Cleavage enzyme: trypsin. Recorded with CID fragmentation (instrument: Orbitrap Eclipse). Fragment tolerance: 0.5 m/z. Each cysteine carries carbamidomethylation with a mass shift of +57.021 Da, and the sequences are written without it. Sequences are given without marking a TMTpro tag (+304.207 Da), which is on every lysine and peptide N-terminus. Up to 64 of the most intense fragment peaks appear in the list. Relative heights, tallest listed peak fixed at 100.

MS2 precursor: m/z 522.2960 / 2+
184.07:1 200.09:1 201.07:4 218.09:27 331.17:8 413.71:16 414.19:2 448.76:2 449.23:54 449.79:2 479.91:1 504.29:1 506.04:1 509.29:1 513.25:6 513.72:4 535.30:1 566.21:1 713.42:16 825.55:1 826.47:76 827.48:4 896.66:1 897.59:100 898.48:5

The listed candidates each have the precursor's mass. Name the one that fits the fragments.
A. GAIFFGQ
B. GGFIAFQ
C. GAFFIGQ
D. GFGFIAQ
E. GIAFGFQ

D (GFGFIAQ). Looking at matched b and y ions, we get 1 for A, 2 for B, 1 for C, 8 for D and 1 for E.

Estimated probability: 0.99
Peak annotations: {"218.09": "y2", "331.17": "y3", "509.29": "b2", "713.42": "b4", "826.47": "b5", "897.59": "b6", "200.09": "y2-H2O", "201.07": "y2-NH3", "513.25": "parent-H2O²⁺", "827.48": "b5 13C", "898.48": "b6 13C"}